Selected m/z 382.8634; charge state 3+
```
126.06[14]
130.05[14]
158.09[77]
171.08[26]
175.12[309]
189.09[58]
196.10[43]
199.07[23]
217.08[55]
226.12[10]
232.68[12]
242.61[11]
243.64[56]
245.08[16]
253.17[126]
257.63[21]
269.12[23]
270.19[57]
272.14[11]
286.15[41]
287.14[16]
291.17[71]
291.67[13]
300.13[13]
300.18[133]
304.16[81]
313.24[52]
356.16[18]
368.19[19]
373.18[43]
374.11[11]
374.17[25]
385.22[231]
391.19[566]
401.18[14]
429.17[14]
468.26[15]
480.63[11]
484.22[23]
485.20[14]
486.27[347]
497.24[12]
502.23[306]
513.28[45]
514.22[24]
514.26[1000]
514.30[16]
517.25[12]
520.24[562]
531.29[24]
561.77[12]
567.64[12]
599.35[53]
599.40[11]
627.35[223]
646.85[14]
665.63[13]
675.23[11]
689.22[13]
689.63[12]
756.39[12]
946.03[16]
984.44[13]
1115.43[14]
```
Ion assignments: 175.12 = y(1) +R | 304.16 = y(2) +E | 391.19 = y(3) +S | 196.10 = y(3)++ | 520.24 = y(4) +E | 517.25 = y(8)++ | 270.19 = b(2) +LR | 385.22 = b(3) +D | 514.26 = b(4) +E | 257.63 = b(4)++ | 627.35 = b(5) +I | 756.39 = b(6) +E | 158.09 = y(1)-NH3 | 286.15 = y(2)-H2O | 287.14 = y(2)-NH3 | 373.18 = y(3)-H2O | 374.17 = y(3)-NH3 | 502.23 = y(4)-H2O | 253.17 = b(2)-NH3 | 368.19 = b(3)-NH3 | 497.24 = b(4)-NH3 | 486.27 = a(4) | 599.35 = a(5) | 189.09 = internal ES-CO | 199.07 = internal ES-H2O | 217.08 = internal ES | 245.08 = internal DE | 272.14 = internal RD | 401.18 = internal RDE
Call: LRDEIESER
Certainty: confident, 99%
Could also be: none
Mods: none
Calculated monoisotopic mass: 1145.5677 Da
Error: +0.6 ppm
Bond coverage: 8 of 8
Residues whose order the peaks leave open: none

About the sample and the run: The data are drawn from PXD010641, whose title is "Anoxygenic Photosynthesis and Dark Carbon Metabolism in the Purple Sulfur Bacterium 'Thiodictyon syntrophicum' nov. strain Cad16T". Sample organism: Candidatus Thiodictyon syntrophicum str. Cad16. Recorded for this sample: strain: Cad16T; genome: GCA_002813775.1; material: cells from in situ dialysis bag culture; medium: autotrophic Pfennig's medium II; setting: Lake Cadagno chemocline, in situ. Proteins were proteolysed with trypsin. MS/MS on Q Exactive, fragmentation by HCD.